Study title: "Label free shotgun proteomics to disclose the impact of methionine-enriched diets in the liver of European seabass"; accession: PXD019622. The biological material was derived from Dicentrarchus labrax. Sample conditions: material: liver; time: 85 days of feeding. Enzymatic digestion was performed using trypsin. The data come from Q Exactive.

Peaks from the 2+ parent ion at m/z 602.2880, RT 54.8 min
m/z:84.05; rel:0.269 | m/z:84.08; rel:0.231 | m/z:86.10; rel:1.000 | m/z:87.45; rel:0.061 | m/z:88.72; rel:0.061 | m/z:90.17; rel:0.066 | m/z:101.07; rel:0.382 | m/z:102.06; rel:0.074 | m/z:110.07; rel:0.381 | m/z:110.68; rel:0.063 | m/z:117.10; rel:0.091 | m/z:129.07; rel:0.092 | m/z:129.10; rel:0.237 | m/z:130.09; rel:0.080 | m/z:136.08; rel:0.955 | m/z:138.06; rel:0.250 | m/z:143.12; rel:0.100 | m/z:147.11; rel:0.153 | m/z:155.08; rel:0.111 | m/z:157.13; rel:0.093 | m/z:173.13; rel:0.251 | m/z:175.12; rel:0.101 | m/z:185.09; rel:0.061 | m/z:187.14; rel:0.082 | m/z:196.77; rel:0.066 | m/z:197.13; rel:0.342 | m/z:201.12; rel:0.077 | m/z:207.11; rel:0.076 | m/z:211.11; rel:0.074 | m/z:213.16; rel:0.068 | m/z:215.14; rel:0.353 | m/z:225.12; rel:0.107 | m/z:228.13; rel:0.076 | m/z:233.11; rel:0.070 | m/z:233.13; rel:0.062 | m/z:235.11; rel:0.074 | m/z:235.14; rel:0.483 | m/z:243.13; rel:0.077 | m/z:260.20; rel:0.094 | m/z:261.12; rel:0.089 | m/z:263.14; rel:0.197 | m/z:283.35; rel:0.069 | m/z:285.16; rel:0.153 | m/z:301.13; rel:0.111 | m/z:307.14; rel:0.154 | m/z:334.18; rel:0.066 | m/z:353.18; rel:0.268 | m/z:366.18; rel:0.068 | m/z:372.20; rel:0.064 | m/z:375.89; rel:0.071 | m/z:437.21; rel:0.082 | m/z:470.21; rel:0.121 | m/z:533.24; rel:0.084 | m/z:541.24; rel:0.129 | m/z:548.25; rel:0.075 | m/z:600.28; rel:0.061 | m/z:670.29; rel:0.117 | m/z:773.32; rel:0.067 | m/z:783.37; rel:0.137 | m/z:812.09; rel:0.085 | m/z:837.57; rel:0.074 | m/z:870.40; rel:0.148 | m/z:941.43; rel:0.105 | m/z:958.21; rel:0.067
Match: VYASLEAYC[Carbamidomethyl]K
Chance of being right: 99%
Mods: carbamidomethylation on C9; Formula: C54H82N12O17S; Intensity explained: 45%; Cleavages seen: 8 of 9; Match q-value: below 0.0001; Measured neutral mass: 1202.561 Da
Annotation:
m/z:84.05; rel:0.269; assignment:immonium E-H2O | m/z:84.08; rel:0.231; assignment:immonium K-NH3 | m/z:86.10; rel:1.000; assignment:immonium L/I | m/z:87.45; rel:0.061; assignment:? | m/z:88.72; rel:0.061; assignment:? | m/z:90.17; rel:0.066; assignment:? | m/z:101.07; rel:0.382; assignment:? | m/z:102.06; rel:0.074; assignment:immonium E | m/z:110.07; rel:0.381; assignment:? | m/z:110.68; rel:0.063; assignment:? | m/z:117.10; rel:0.091; assignment:? | m/z:129.07; rel:0.092; assignment:? | m/z:129.10; rel:0.237; assignment:y1-H2O | m/z:130.09; rel:0.080; assignment:y1-NH3 | m/z:136.08; rel:0.955; assignment:immonium Y | m/z:138.06; rel:0.250; assignment:? | m/z:143.12; rel:0.100; assignment:? | m/z:147.11; rel:0.153; assignment:y1 | m/z:155.08; rel:0.111; assignment:? | m/z:157.13; rel:0.093; assignment:? | m/z:173.13; rel:0.251; assignment:? | m/z:175.12; rel:0.101; assignment:? | m/z:185.09; rel:0.061; assignment:? | m/z:187.14; rel:0.082; assignment:? | m/z:196.77; rel:0.066; assignment:? | m/z:197.13; rel:0.342; assignment:? | m/z:201.12; rel:0.077; assignment:? | m/z:207.11; rel:0.076; assignment:? | m/z:211.11; rel:0.074; assignment:? | m/z:213.16; rel:0.068; assignment:? | m/z:215.14; rel:0.353; assignment:? | m/z:225.12; rel:0.107; assignment:? | m/z:228.13; rel:0.076; assignment:? | m/z:233.11; rel:0.070; assignment:? | m/z:233.13; rel:0.062; assignment:? | m/z:235.11; rel:0.074; assignment:? | m/z:235.14; rel:0.483; assignment:a2 | m/z:243.13; rel:0.077; assignment:? | m/z:260.20; rel:0.094; assignment:? | m/z:261.12; rel:0.089; assignment:? | m/z:263.14; rel:0.197; assignment:b2 | m/z:283.35; rel:0.069; assignment:? | m/z:285.16; rel:0.153; assignment:? | m/z:301.13; rel:0.111; assignment:? | m/z:307.14; rel:0.154; assignment:y2 | m/z:334.18; rel:0.066; assignment:b3 | m/z:353.18; rel:0.268; assignment:? | m/z:366.18; rel:0.068; assignment:? | m/z:372.20; rel:0.064; assignment:? | m/z:375.89; rel:0.071; assignment:? | m/z:437.21; rel:0.082; assignment:? | m/z:470.21; rel:0.121; assignment:y3 | m/z:533.24; rel:0.084; assignment:? | m/z:541.24; rel:0.129; assignment:y4 | m/z:548.25; rel:0.075; assignment:? | m/z:600.28; rel:0.061; assignment:? | m/z:670.29; rel:0.117; assignment:y5 | m/z:773.32; rel:0.067; assignment:? | m/z:783.37; rel:0.137; assignment:y6 | m/z:812.09; rel:0.085; assignment:? | m/z:837.57; rel:0.074; assignment:? | m/z:870.40; rel:0.148; assignment:y7 | m/z:941.43; rel:0.105; assignment:? | m/z:958.21; rel:0.067; assignment:?